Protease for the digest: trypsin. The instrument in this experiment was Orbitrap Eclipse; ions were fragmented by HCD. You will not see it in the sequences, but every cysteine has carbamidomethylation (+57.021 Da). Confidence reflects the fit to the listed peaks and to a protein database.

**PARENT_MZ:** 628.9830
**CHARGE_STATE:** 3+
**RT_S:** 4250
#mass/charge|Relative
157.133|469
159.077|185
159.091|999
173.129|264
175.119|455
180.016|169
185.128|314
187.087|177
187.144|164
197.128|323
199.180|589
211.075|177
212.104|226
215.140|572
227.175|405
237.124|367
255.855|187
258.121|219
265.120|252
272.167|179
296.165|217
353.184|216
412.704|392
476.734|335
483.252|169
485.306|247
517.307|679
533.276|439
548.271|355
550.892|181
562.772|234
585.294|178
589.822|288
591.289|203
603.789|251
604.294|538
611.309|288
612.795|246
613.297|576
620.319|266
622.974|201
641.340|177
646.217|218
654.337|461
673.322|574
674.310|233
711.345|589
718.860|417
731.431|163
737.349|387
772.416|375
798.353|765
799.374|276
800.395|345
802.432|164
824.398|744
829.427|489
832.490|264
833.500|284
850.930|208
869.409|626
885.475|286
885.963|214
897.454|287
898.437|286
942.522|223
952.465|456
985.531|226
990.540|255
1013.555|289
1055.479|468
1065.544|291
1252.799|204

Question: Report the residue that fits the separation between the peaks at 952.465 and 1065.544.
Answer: The gap equals 113.079 and corresponds to leucine or isoleucine (L/I), which has a residue mass of 113.084.

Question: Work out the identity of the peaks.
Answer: 175.119: y1 +R, 824.398: y7, 412.704: y7^2+, 952.465: y9 +GA, 476.734: y9^2+, 1065.544: y10 +L, 533.276: y10^2+, 589.822: y11^2+ +I, 654.337: y12^2+ +E, 718.860: y13^2+ +E, 800.395: y14^2+ +Y, 850.930: y15^2+ +T, 591.289: y16^3+ +A, 185.128: b2 +LA, 157.133: a2, 622.974: p-H2O^3+

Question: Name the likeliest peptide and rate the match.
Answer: {"LATYEEILGAPHASEQR": "99%"}